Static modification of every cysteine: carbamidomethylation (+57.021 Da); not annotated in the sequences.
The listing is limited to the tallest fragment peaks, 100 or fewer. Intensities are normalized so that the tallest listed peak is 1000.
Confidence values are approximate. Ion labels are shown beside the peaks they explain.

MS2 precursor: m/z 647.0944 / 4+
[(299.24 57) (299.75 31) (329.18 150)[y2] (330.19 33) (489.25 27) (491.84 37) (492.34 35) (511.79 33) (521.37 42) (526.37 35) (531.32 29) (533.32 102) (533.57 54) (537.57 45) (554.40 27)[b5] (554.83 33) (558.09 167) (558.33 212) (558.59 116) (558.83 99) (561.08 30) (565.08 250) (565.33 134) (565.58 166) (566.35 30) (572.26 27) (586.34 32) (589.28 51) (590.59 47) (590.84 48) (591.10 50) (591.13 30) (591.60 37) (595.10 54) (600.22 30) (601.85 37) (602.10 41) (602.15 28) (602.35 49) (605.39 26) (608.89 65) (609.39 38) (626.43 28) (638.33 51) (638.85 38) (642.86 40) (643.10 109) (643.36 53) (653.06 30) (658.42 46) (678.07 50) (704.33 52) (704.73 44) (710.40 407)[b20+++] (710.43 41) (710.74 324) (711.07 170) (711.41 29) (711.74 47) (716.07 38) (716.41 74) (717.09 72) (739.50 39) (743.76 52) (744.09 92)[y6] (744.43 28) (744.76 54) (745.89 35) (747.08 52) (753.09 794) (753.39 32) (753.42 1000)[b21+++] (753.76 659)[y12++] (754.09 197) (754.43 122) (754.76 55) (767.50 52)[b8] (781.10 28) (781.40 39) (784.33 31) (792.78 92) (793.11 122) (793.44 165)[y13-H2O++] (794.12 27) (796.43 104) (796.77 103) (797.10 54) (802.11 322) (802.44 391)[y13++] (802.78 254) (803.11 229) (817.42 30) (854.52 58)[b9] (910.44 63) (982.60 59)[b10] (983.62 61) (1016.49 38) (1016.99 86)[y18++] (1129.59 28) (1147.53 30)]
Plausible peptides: {"RKVAVAAASKPHVEIRQDGDQFY": "very high"}
Molecular formula: C114H181N35O34 | Calculated mass: 2584.3510 Da | Mass error: -1.0 ppm | Intensity explained: 31% | Bonds covered: 8 of 22 | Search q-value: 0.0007 | Organism: Homo sapiens | Neutral mass: 2584.348 Da

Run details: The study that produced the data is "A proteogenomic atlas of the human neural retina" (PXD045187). The analysed material came from Homo sapiens. Experimental condition: material: neural retina; clinical group: healthy (no visual impairment). Protein cleavage by chymotrypsin. MS instrument: timsTOF Pro 2. MS2 resolution: low (0.5 m/z tolerance).